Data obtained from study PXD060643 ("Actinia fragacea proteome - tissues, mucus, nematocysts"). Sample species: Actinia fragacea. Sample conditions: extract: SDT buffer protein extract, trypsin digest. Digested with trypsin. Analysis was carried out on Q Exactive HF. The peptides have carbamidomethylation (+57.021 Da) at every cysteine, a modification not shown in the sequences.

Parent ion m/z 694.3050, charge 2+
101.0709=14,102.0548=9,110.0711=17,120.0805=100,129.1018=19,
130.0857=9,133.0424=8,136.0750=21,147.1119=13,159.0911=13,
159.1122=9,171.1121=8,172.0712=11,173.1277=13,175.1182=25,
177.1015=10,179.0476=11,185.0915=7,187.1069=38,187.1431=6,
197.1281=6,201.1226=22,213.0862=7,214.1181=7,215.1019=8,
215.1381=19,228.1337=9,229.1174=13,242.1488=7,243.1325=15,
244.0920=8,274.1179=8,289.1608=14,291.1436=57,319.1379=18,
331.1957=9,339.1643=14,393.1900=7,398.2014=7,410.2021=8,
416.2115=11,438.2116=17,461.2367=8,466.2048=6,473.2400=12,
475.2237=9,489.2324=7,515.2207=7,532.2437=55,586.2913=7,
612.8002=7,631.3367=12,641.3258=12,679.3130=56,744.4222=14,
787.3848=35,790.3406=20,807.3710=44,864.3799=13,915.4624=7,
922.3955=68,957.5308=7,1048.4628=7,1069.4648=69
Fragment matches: Q immonium = 101.0709, E immonium = 102.0548, F immonium = 120.0805, b3 = 172.0712, y1 = 175.1182, int. DQ = 244.0920, y2 = 289.1608, a4 = 291.1436, b4 = 319.1379, a5 = 438.2116, b5 = 466.2048, y4 = 475.2237, y5-NH3 = 515.2207, y5 = 532.2437, y6 = 679.3130, y7-NH3 = 790.3406, y7 = 807.3710, y8 = 922.3955, y9 = 1069.4648
Potential peptides:
#1 GGGFFDQFGGENR (near certain, 99%)
Theoretical neutral mass: 1386.5953 Da
Error: +0.1 ppm
Explained intensity: 54%
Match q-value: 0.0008
From protein: Eukaryotic translation initiation factor 4H (LOC116308082, A0A6P8J947)
Observed mass: 1386.595 Da
Order not shown by the fragments: G10-E11